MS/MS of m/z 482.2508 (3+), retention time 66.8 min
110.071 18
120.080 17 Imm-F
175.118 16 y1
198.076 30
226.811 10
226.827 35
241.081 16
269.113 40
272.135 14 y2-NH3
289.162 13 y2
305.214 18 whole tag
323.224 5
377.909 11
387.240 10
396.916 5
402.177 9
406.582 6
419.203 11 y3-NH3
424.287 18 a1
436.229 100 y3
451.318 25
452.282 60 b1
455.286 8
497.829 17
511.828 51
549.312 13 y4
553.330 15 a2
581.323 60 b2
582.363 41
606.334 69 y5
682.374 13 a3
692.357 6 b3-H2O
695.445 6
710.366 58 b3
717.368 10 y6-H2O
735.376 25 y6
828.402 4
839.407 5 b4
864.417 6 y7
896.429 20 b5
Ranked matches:
1. (tmtpro)-FEEEGIFNR	0.99
Modifications: a TMTpro tag on the N-terminus; Chemical formula: C59[13C]7H98N14[15N]2O20; Error: -0.9 ppm; Intensity explained: 62%; Backbone bonds with an ion: 8 of 8; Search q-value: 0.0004

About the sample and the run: The enzyme used for digestion was trypsin. Instrument | Orbitrap Fusion Lumos.